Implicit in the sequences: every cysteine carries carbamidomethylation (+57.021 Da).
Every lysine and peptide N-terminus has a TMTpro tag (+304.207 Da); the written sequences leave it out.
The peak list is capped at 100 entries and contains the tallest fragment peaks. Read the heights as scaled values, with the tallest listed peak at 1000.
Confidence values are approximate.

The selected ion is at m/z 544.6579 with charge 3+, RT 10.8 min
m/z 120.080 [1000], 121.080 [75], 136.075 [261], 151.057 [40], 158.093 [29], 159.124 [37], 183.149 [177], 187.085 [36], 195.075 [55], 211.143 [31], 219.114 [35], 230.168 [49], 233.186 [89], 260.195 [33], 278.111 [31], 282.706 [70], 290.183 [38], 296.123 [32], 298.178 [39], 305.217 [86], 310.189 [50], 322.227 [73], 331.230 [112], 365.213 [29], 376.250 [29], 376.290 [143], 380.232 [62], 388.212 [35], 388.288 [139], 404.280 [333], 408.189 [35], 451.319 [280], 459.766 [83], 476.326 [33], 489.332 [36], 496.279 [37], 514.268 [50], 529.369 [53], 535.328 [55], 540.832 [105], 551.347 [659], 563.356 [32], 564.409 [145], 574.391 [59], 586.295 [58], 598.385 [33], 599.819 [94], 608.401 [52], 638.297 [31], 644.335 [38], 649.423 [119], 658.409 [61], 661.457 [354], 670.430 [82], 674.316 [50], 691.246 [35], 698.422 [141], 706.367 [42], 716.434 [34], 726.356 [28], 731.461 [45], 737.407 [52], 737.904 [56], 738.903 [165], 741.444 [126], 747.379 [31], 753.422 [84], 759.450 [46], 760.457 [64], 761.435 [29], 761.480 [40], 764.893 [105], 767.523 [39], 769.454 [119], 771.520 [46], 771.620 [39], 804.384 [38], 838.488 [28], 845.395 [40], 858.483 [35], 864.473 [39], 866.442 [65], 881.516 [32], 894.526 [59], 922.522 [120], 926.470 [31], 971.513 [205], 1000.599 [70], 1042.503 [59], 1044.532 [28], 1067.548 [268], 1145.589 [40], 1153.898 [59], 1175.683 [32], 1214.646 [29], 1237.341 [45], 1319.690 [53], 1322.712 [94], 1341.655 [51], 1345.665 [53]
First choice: VFFASDPIK
ID confidence: 98%
Other contenders: nothing close
PTMs: only the fixed ones; Error: -3.7 ppm; Protein: Ethanolamine-phosphate phospho-lyase (ETNPPL, Q8TBG4); Residues: 24-32; Species: Homo sapiens; Residues whose order the peaks leave open: S5-D6
What each peak is:
451.319,y1
564.409,y2
282.706,y2++
661.457,y3
331.230,y3++
404.280,b1
551.347,b2
698.422,b3
769.454,b4
971.513,b6
759.450,y4-NH3
380.232,y4-NH3++
838.488,b5-H2O
376.290,a1
670.430,a3
183.149,internal-PI-CO
211.143,internal-PI
219.114,internal-FA
120.080,F immonium

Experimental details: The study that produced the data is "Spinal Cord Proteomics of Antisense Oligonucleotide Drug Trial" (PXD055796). The sample under study is from Homo sapiens. Protease for the digest: trypsin. Instrument: Orbitrap Astral (fragmentation by HCD).